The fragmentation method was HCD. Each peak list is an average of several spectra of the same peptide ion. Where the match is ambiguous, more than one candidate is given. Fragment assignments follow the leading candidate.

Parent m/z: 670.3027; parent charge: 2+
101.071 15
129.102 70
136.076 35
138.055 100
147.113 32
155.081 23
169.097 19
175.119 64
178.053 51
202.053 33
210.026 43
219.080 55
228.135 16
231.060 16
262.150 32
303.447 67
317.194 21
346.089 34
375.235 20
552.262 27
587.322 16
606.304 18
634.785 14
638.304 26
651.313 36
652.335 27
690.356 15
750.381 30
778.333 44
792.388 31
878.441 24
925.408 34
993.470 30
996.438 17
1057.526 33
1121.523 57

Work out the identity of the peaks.
mz,ion
175.119,y1 +R
262.150,y2 +S
375.235,y3 +L
651.313,y5 +M[Oxidation]E
750.381,y6 +V
878.441,y7 +Q
993.470,y8 +D
1121.523,y9 +Q
634.785,y10²⁺ +M[Oxidation]
219.080,b2 +AM[Oxidation]
587.322,y5-CH4SO
1057.526,y9-CH4SO
552.262,y9-H2O²⁺
155.081,b2-CH4SO
638.304,parent-CH4SO²⁺
101.071,immonium Q

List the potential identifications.
AM[Oxidation]QDQVM[Oxidation]ELSR (99%)

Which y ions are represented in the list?
y1, y2, y3, y5, y6, y7, y8, y9 and y10.

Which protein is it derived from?
Periplasmic beta-glucosidase (bglX, P33363), residues 91 to 101.

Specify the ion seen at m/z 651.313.
Peak at m/z 651.313, assigned y5: the last 5 residues (MELSR), charge 1+.